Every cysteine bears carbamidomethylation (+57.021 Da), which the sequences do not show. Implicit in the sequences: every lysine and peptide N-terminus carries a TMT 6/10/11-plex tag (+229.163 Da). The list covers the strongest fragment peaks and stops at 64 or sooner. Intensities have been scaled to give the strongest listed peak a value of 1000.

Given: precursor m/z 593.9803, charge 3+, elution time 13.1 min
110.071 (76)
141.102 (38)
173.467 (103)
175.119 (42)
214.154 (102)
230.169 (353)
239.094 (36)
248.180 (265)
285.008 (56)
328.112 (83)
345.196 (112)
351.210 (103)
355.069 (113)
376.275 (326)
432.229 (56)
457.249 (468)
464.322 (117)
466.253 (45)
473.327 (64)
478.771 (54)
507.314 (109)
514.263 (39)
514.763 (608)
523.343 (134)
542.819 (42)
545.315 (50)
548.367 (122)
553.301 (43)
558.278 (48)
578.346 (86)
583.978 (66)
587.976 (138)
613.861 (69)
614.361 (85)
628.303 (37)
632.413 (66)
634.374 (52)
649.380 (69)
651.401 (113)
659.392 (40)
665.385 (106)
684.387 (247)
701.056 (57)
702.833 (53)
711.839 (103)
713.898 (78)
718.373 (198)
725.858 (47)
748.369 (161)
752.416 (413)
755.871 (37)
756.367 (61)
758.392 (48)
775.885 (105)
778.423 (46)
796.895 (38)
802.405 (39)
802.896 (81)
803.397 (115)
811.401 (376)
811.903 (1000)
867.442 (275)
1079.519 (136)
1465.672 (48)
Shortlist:
1. DSLRPDDSASMK [secure]
Chemical formula: C68[13C]8H128N18[15N]2O26S
Precursor error: -2.7 ppm
Intensity explained: 46%
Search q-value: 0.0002
From protein: R3H domain-containing protein (CTHT_0052000, G0SDJ4)
Position in protein: 163-174
Neutral mass: 1778.919 Da
Order not shown by the fragments: P5-D6, A9-S10
Matched peaks:
514.763	b7 2+
457.249	b6 2+
752.416	y5
230.169	cleaved tag
376.275	y1
867.442	y6
684.387	b4-NH3
718.373	y11 2+
587.976	precursor-H2O 3+
1079.519	y8
345.196	b1
507.314	y2
665.385	y4
351.210	b4 2+
328.112	internal-PDD
432.229	b2
702.833	b11 2+
545.315	b3
558.278	b8 2+
628.303	b10-H2O 2+

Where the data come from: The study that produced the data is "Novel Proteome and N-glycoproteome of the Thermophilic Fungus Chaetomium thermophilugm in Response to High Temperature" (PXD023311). The sample under study is from Thermochaetoides thermophila. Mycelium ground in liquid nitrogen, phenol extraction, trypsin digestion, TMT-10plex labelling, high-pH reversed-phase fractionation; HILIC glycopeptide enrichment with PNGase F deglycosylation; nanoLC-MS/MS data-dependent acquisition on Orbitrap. Sample conditions: strain: CGMCC 3.17990; material: mycelium; medium: CCM medium; time: 3 days growth; temperature: 30, 50 and 55 °C mixed in one TMT set; fraction: 10. Digestion of the proteins employed trypsin. Data were collected with HCD fragmentation on Q Exactive Plus.